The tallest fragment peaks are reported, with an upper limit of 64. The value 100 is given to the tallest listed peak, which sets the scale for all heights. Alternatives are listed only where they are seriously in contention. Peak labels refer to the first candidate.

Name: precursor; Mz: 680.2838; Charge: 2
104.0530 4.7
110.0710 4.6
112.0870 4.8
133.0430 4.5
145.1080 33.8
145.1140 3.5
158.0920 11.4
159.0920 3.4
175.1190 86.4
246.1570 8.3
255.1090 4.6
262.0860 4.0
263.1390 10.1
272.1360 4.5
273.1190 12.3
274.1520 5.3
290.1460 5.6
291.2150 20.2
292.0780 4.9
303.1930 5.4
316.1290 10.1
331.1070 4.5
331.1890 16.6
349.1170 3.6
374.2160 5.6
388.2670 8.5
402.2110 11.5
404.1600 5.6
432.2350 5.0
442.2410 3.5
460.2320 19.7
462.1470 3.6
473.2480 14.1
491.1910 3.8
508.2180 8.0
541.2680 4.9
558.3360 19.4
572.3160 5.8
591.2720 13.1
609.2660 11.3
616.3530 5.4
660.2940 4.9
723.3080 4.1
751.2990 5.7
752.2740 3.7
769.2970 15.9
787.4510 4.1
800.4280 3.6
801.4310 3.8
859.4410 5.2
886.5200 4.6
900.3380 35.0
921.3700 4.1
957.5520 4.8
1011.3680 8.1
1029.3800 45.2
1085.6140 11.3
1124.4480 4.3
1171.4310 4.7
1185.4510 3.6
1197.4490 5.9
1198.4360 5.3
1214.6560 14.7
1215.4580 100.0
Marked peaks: 175.1190 -> y1 +R, 290.1460 -> y2 +D, 508.2180 -> y4 +SM, 609.2660 -> y5 +T, 769.2970 -> y6 +C[Carbamidomethyl], 900.3380 -> y7 +M, 1029.3800 -> y8 +E, 331.1890 -> b1 +[iTRAQ4plex]-W, 460.2320 -> b2 +E, 591.2720 -> b3 +M, 751.2990 -> b4 +C[Carbamidomethyl], 1185.4510 -> b8, 158.0920 -> y1-NH3, 272.1360 -> y2-H2O, 273.1190 -> y2-NH3, 404.1600 -> y3-NH3, 491.1910 -> y4-NH3, 752.2740 -> y6-NH3, 1011.3680 -> y8-H2O, 921.3700 -> b6-H2O, 303.1930 -> a1, 432.2350 -> a2, 723.3080 -> a4, 262.0860 -> int C[Carbamidomethyl]T, 292.0780 -> int MC[Carbamidomethyl], 331.1070 -> int C[Carbamidomethyl]TS-H2O, 349.1170 -> int C[Carbamidomethyl]TS, 104.0530 -> imm. M, 112.0870 -> imm. R-NH3, 133.0430 -> imm. C(cam), 159.0920 -> imm. W, 145.1080 -> cleaved tag
Interpretation: [iTRAQ4plex]-WEMC[Carbamidomethyl]TSMDR - 99%
Formula: C52[13C]3H86N15[15N]O18S3; Calculated mass: 1358.5539 Da; Error: -0.6 ppm; Matched intensity: 55%; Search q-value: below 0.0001; Neutral mass: 1358.553 Da; Order not shown by the fragments: S6-M7

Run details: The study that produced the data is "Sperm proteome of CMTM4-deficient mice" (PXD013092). The sample was taken from Mus musculus. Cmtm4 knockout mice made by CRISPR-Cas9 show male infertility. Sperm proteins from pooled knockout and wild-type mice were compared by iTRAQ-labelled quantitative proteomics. Sample conditions: material: sperm; itraq mix: Cmtm4 knockout and wild type. Proteins were digested with trypsin. Spectra were acquired on Q Exactive.